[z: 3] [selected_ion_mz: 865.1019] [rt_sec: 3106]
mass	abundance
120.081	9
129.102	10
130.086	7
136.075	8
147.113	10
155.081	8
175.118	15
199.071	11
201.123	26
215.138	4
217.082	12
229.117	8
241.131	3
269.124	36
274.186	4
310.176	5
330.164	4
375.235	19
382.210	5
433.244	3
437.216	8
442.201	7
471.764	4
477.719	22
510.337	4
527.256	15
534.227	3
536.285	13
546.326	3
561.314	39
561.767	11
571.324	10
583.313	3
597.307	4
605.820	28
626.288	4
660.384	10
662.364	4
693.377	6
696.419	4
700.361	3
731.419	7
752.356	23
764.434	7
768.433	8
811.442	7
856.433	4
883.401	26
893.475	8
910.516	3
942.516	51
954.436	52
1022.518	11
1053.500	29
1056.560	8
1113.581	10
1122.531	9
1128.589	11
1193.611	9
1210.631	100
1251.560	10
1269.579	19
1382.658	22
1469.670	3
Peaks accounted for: [(175.118, "y1 +R"), (274.186, "y2 +V"), (375.235, "y3 +T"), (561.314, "y4 +W"), (660.384, "y5 +V"), (731.419, "y6 +A"), (942.516, "y8 +PN"), (471.764, "y8^2"), (1056.560, "y9 +N"), (1113.581, "y10 +G"), (1210.631, "y11 +P"), (605.820, "y11^2"), (662.364, "y12^2 +L"), (437.216, "b4"), (536.285, "b5 +V"), (752.356, "b7 +SE"), (883.401, "b8 +M"), (442.201, "b8^2"), (954.436, "b9 +A"), (477.719, "b9^2"), (1053.500, "b10 +V"), (527.256, "b10^2"), (1269.579, "b12 +SE"), (1382.658, "b13 +L"), (1193.611, "y11-17"), (597.307, "y11-17^2"), (1122.531, "b11-18"), (561.767, "b11-18^2"), (1251.560, "b12-18"), (626.288, "b12-18^2"), (155.081, "int. PG"), (199.071, "int. SE-18"), (201.123, "int. TV"), (217.082, "int. SE"), (229.117, "int. EV"), (269.124, "int. PGN"), (330.164, "int. SEL"), (382.210, "int. LPGN")]
Possible sequences: {"HGLEVSEMAVSELPGNPNAVWTVR at M+1": "90%"}
Molecular formula: C113H178N32O36S
Share of listed intensity explained: 82%
Cleavages seen: 17 of 23
Organism: Homo sapiens
Neutral mass: 2592.284 Da (M+1 peak)
Residues the ladder does not order: H1-E4, S6-E7, S11-E12, P17-N18

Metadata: Species: Homo sapiens. For digestion, trypsin was used. These are HCD spectra.